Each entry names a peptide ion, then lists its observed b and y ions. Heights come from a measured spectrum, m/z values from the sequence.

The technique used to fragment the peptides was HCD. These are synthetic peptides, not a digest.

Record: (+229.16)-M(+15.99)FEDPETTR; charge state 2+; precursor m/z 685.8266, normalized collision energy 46
175.119 250 y(1)
276.167 60 y(2)
377.214 170 y(3)
506.257 10 y(4)
524.274 10 b(2)
603.310 999 y(5)
768.344 30 b(4)
994.439 20 b(6)

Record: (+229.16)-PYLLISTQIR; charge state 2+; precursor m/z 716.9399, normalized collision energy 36
175.119 421 y(1)
490.286 263 b(2)
517.309 53 y(4)
603.370 421 b(3)
604.341 210 y(5)
716.454 999 b(4)
829.539 263 b(5)
830.509 263 y(7)
916.570 105 b(6)
943.594 158 y(8)
1106.657 105 y(9)
1145.677 53 b(8)

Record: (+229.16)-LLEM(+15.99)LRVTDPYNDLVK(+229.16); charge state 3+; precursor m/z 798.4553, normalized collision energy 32
343.254 82 b(1)
376.276 237 y(1)
456.338 51 b(2)
475.344 93 y(2)
501.304 31 b(6)++
539.311 31 y(7)++
585.381 41 b(3)
588.428 196 y(3)
601.362 21 b(8)++
658.876 999 b(9)++
703.455 51 y(4)
732.416 21 b(4)
774.933 10 y(11)++
788.934 10 b(11)++
817.498 51 y(5)
831.475 21 y(12)++
845.500 10 b(5)
845.955 21 b(12)++
903.469 103 b(13)++
904.993 21 y(13)++
960.011 31 b(14)++
980.561 10 y(6)
1009.545 21 b(15)++
1026.056 31 y(15)++
1077.614 690 y(7)
1192.641 10 y(8)
1316.745 21 b(9)

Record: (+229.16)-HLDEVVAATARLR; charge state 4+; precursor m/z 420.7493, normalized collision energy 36
175.119 180 y(1)
184.118 130 b(1)++
240.660 30 b(2)++
258.174 20 y(4)++
288.203 40 y(2)
298.174 679 b(3)++
308.698 30 y(5)++
344.217 140 y(6)++
362.695 270 b(4)++
367.229 999 b(1)
379.735 639 y(7)++
412.229 40 b(5)++
429.269 839 y(8)++
478.804 270 y(9)++
480.313 100 b(2)
515.341 20 y(4)
543.325 200 y(10)++
595.340 290 b(3)
600.838 160 y(11)++
616.389 50 y(5)
657.380 10 y(12)++
687.426 60 y(6)
724.383 230 b(4)
758.463 90 y(7)
823.451 40 b(5)
857.532 20 y(8)

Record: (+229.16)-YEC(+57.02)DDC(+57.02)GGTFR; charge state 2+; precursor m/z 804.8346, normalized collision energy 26
175.119 230 y(1)
322.187 30 y(2)
393.234 130 b(1)
522.276 160 b(2)
537.278 40 y(5)
682.307 50 b(3)
697.309 959 y(6)
797.334 500 b(4)
812.336 460 y(7)
912.361 999 b(5)
927.362 40 y(8)
1072.391 40 b(6)
1087.393 180 y(9)
1186.434 90 b(8)
1216.436 160 y(10)
1287.482 150 b(9)
1434.550 80 b(10)

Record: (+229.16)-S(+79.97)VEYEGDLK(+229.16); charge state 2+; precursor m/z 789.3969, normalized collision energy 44
376.276 759 y(1)
397.169 270 b(1)
489.360 999 y(2)
604.387 90 y(3)
661.408 240 y(4)
790.451 80 y(5)
953.514 90 y(6)
1082.557 50 y(7)

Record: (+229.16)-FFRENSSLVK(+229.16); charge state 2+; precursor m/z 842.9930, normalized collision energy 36
376.276 999 y(1)
377.239 130 b(1)
475.344 170 y(2)
524.307 60 b(2)
549.282 30 b(7)++
581.343 30 y(8)++
588.428 80 y(3)
605.825 80 b(8)++
654.877 50 y(9)++
655.359 90 b(9)++
675.460 90 y(4)
680.408 110 b(3)
762.492 90 y(5)
876.535 210 y(6)
923.494 80 b(5)
1005.578 150 y(7)
1010.526 40 b(6)
1097.558 50 b(7)
1210.642 140 b(8)
1308.747 70 y(9)
1309.710 240 b(9)

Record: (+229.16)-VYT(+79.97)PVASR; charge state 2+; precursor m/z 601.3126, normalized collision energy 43
175.119 799 y(1)
262.151 170 y(2)
329.239 789 b(1)
333.188 210 y(3)
432.257 50 y(4)
492.302 360 b(2)
529.309 999 y(5)

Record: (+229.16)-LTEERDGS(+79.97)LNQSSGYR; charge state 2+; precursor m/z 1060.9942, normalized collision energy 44
175.119 999 y(1)
338.182 90 y(2)
343.254 789 b(1)
395.204 230 y(3)
444.302 350 b(2)
482.236 230 y(4)
569.268 220 y(5)
573.345 509 b(3)
697.326 150 y(6)
702.387 350 b(4)
811.369 110 y(7)
858.488 220 b(5)
924.453 150 y(8)
973.515 200 b(6)